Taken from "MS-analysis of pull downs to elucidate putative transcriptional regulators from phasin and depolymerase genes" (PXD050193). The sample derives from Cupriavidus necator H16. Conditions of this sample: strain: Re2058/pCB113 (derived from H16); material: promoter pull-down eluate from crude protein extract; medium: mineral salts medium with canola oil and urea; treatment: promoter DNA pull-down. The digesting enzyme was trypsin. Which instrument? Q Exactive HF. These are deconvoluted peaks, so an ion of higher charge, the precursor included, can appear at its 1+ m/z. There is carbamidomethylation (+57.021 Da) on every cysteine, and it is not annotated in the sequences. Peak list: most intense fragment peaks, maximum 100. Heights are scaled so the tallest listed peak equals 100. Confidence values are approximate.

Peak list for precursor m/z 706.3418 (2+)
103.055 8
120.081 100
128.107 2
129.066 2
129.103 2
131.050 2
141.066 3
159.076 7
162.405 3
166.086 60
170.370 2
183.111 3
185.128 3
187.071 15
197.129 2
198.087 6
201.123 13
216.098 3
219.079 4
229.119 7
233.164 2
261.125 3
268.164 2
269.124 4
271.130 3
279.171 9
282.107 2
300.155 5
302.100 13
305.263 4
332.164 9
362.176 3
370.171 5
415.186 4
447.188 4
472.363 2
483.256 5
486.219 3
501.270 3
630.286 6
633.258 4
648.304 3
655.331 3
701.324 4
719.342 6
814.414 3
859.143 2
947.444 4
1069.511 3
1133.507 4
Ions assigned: [(166.086, "y1"), (279.171, "y2"), (129.066, "b2"), (216.098, "b3"), (501.270, "b6"), (648.304, "b7"), (719.342, "b8"), (947.444, "b10"), (1133.507, "b12"), (198.087, "b3-H2O"), (269.124, "b4-H2O"), (370.171, "b5-H2O"), (483.256, "b6-H2O"), (630.286, "b7-H2O"), (701.324, "b8-H2O"), (814.414, "b9-H2O"), (1069.511, "b12-CH4SO"), (141.066, "internal SA-H2O"), (159.076, "internal SA"), (185.128, "internal AL"), (187.071, "internal DA"), (201.123, "internal LD-CO"), (219.079, "internal M(ox)A"), (229.119, "internal LD"), (261.125, "internal LM(ox)"), (300.155, "internal ALD"), (302.100, "internal DAD"), (332.164, "internal LM(ox)A"), (362.176, "internal TLM(ox)"), (415.186, "internal LDAD"), (447.188, "internal M(ox)ALD"), (120.081, "imm. F")]
Interpretation: AGSATLM(ox)ALDADLF
Conf.: 99%
Mods: oxidation on M7 | Monoisotopic mass: 1410.6701 Da | Matched intensity: 86% | Backbone bonds with an ion: 8 of 13 | Organism: Cupriavidus necator | Order not fixed by the main ion series: A1-G2, A4-L6, L9-D10, A11-D12